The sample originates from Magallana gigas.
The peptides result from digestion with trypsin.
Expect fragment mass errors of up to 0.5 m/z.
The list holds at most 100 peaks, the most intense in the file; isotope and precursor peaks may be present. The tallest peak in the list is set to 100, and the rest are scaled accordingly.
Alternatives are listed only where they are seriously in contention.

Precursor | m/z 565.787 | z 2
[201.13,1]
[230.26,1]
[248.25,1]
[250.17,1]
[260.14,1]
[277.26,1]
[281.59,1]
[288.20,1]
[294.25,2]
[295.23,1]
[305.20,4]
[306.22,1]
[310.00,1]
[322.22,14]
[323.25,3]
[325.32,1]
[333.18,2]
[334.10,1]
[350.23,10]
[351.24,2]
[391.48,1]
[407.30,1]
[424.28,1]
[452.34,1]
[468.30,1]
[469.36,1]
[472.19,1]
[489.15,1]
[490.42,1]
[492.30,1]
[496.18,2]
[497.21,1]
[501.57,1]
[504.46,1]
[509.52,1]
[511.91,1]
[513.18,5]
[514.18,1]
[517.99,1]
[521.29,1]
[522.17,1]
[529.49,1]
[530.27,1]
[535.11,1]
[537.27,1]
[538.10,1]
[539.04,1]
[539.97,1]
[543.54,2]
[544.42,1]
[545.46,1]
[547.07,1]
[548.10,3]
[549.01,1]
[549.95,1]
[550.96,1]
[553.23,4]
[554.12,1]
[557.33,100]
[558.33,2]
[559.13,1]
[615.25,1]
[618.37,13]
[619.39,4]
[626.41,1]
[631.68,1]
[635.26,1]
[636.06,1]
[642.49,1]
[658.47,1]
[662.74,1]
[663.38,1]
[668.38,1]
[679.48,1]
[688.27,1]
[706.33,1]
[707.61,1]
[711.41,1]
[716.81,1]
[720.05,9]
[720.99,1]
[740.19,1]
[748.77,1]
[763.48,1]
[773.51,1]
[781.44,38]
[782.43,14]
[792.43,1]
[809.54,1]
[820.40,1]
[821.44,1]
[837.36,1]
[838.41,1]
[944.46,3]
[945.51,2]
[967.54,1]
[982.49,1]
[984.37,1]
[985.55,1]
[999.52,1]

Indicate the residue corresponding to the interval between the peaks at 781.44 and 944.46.
Gap of 163.02 observed, consistent with residue mass 163.06 for tyrosine (Y).

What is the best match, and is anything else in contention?
WYYPNIFK (0.99)

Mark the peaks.
322.22 is a2+ | 350.23 is b2+ | 351.24 is b2+ iso1 | 513.18 is b3+ | 514.18 is b3+ iso1 | 618.37 is y5+ | 619.39 is y5+ iso1 | 781.44 is y6+ | 782.43 is y6+ iso1 | 944.46 is y7+ | 945.51 is y7+ iso1

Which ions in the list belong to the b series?
b2 and b3.

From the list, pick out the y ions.
y5, y6 and y7.

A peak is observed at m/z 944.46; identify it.
m/z 944.46 is labelled y7+, which refers to the last 7 residues (YYPNIFK), charge 1+.

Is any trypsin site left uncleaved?
None were missed.